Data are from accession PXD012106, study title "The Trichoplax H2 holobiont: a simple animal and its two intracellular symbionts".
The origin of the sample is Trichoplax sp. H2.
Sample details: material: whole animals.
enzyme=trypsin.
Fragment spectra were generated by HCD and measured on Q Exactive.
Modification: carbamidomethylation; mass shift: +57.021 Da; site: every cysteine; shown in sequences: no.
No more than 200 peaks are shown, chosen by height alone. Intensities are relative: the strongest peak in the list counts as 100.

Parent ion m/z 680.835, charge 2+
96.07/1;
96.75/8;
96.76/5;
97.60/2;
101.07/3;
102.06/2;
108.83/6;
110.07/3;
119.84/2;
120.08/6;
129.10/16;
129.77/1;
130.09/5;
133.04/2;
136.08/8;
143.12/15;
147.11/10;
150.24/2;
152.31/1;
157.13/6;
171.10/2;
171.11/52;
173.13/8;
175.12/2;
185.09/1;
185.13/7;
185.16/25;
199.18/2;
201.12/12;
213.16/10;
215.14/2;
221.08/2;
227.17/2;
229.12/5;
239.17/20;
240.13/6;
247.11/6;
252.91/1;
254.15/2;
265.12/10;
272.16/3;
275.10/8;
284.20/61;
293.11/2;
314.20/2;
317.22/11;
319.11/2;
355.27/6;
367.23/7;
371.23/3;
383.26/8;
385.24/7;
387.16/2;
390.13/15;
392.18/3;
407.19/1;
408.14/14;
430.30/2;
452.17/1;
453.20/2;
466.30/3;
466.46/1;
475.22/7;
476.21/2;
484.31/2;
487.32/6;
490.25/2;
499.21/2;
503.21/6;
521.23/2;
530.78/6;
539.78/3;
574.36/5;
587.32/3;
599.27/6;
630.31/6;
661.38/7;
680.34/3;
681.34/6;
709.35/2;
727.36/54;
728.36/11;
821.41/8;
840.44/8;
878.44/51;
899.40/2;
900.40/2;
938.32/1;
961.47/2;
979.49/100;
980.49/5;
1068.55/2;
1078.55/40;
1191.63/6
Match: EYDLLPPEEQK
Est. probability: 99%
Mods: none
Calculated mass: 1359.6558 Da
Matched intensity: 23%
Backbone bonds with an ion: 6 of 10
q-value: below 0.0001
Assigned peaks:
* 101.07 = immonium Q
* 102.06 = a1
* 129.10 = y1-H2O
* 130.09 = y1-NH3
* 136.08 = immonium Y
* 147.11 = y1
* 265.12 = a2
* 275.10 = b2-H2O
* 293.11 = b2
* 390.13 = b3-H2O
* 408.14 = b3
* 503.21 = b4-H2O
* 521.23 = b4
* 630.31 = y5
* 709.35 = y6-H2O
* 727.36 = y6
* 728.36 = y6 isotope
* 840.44 = y7
* 1068.55 = y9